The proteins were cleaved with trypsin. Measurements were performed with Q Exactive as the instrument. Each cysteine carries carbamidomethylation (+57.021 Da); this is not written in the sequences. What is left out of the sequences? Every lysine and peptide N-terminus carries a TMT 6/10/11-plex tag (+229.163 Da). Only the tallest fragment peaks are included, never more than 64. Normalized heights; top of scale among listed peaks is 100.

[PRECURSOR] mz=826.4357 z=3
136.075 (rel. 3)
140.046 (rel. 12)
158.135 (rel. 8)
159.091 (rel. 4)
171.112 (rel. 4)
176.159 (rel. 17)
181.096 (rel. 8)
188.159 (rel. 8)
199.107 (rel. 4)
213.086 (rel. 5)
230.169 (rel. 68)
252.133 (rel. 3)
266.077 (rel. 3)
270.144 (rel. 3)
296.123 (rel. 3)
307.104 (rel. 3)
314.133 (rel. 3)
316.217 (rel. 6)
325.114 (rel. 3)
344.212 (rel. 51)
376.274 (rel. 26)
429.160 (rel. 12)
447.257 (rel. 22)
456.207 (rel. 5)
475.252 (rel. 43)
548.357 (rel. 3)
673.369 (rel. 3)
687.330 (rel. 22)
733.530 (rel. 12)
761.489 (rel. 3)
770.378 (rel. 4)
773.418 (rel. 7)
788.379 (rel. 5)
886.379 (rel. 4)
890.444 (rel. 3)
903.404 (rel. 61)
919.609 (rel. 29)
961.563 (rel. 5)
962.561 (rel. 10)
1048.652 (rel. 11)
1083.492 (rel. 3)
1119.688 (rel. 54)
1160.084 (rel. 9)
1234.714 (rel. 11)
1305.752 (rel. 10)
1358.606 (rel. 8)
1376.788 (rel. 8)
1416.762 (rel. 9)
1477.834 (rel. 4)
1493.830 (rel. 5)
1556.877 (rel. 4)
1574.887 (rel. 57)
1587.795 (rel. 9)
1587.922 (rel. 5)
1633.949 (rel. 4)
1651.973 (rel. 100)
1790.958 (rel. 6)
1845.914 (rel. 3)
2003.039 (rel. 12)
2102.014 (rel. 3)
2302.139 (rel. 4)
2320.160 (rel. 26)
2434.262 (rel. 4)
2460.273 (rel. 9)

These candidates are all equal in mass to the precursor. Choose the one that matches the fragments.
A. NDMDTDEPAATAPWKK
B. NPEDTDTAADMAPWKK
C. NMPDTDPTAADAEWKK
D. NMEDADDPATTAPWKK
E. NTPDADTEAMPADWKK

NMPDTDPTAADAEWKK, option C. The number of matched b and y ions is 5 for A, 5 for B, 19 for C, 7 for D and 5 for E.

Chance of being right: 0.99
Ion assignments:
- 376.27: y1
- 733.53: y2
- 919.61: y3
- 1048.65: y4
- 1119.69: y5
- 1234.71: y6
- 1305.75: y7
- 1376.79: y8
- 1477.83: y9
- 1574.89: y10
- 1790.96: y12
- 2003.04: y14
- 344.21: b1
- 475.25: b2
- 687.33: b4
- 788.38: b5
- 903.40: b6
- 1358.61: b11
- 2102.01: b15
- 1556.88: y10-H2O
- 886.38: b6-NH3
- 1083.49: b8-H2O
- 316.22: a1
- 447.26: a2
- 171.11: PT-CO internal
- 181.10: PT-H2O internal
- 199.11: PT internal
- 213.09: PD internal
- 252.13: PTA-H2O internal
- 270.14: PTA internal
- 296.12: PDT-H2O internal
- 314.13: PDT internal
- 429.16: PDTD internal
- 456.21: PTAAD internal
- 159.09: imm. W
- 230.17: cleaved tag